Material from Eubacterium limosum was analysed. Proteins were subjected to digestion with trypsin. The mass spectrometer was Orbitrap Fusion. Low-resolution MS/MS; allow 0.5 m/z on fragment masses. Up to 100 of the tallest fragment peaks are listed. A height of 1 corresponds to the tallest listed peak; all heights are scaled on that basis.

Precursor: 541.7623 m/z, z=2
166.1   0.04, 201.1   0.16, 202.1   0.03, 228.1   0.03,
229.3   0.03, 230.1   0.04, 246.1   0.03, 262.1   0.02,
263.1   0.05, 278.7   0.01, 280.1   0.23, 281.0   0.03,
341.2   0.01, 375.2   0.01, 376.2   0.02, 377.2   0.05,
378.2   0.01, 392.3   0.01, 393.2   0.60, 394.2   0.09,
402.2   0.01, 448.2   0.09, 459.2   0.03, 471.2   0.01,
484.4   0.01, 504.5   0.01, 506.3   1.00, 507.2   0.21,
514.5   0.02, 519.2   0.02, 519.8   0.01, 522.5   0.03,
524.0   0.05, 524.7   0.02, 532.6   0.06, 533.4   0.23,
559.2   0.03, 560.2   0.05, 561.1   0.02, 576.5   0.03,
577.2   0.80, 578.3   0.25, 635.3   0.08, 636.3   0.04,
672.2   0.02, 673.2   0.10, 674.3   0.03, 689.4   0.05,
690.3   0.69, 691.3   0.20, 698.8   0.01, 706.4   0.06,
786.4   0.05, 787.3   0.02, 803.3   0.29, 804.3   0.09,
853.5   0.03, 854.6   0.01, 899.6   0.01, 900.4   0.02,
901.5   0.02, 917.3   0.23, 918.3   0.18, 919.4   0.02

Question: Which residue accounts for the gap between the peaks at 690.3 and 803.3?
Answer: Measured gap 113.0 versus residue mass 113.1: a match to leucine or isoleucine (L/I).

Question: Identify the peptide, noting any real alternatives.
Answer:
- DNFAEILNF - 99%

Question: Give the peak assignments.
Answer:
| m/z | ion |
|---|---|
| 166.1 | y(1) |
| 230.1 | b(2) |
| 263.1 | y(2)-NH3 |
| 280.1 | y(2) |
| 376.2 | y(3)-NH3 |
| 377.2 | b(3) |
| 378.2 | b(3) isotope |
| 393.2 | y(3) |
| 394.2 | y(3) isotope |
| 448.2 | b(4) |
| 506.3 | y(4) |
| 507.2 | y(4) isotope |
| 559.2 | b(5)-H2O |
| 560.2 | b(5)-NH3 |
| 561.1 | b(5)-NH3 isotope |
| 577.2 | b(5) |
| 578.3 | b(5) isotope |
| 635.3 | y(5) |
| 636.3 | y(5) isotope |
| 673.2 | b(6)-NH3 |
| 674.3 | b(6)-NH3 isotope |
| 690.3 | b(6) |
| 691.3 | b(6) isotope |
| 706.4 | y(6) |
| 786.4 | b(7)-NH3 |
| 787.3 | b(7)-NH3 isotope |
| 803.3 | b(7) |
| 804.3 | b(7) isotope |
| 853.5 | y(7) |
| 854.6 | y(7) isotope |
| 917.3 | b(8) |

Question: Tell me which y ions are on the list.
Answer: y1, y2, y3, y4, y5, y6 and y7.

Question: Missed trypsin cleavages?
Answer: None present.